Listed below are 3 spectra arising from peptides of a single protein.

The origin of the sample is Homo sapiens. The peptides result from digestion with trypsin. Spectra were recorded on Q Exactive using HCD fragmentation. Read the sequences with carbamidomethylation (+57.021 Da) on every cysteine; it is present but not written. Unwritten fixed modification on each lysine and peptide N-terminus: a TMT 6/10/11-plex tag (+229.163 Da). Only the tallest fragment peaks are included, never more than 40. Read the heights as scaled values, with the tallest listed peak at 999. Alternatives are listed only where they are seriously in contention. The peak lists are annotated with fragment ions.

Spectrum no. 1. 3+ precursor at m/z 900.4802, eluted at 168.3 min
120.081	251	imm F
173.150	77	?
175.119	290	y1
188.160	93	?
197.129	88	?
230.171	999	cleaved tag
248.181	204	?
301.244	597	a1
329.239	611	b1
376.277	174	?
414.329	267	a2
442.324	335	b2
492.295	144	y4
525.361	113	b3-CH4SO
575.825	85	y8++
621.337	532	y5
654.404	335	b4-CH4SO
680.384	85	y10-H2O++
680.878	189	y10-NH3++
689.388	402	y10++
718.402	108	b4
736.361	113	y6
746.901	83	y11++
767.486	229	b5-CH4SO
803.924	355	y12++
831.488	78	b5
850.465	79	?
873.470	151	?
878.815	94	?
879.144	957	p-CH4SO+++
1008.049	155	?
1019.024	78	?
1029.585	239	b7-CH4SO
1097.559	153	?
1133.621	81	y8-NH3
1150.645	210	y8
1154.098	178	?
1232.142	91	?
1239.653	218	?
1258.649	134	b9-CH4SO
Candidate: VIM(+15.99)ELFDNDQVGKDEFLGR
Match probability: 90%
Also possible: -

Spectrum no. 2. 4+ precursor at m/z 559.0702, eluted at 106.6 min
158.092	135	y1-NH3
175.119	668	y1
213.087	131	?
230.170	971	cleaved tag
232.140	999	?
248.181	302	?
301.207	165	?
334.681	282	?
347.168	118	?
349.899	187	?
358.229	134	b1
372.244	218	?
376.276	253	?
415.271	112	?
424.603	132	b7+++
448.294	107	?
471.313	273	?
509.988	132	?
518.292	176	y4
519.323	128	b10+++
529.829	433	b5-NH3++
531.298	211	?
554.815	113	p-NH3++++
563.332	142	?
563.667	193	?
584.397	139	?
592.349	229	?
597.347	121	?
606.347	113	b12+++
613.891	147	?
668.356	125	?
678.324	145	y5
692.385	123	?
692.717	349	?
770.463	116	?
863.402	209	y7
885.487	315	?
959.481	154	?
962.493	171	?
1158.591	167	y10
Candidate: QFGRKPVVGQCTIER
Match probability: 99%
Also possible: -

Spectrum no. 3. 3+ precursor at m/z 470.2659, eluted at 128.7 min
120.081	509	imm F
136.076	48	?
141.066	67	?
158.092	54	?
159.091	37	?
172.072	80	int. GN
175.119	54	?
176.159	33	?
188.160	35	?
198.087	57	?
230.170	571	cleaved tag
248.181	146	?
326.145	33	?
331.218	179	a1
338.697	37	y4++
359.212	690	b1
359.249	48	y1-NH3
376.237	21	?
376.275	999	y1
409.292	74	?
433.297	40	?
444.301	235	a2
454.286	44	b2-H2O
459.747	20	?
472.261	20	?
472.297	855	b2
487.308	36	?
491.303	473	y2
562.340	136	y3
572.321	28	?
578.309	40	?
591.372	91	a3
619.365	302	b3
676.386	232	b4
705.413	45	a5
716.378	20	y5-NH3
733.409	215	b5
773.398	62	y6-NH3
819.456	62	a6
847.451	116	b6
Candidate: EIFGGNADK
Match probability: 99%
Also possible: -

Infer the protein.
Myoferlin (MYOF, Q9NZM1).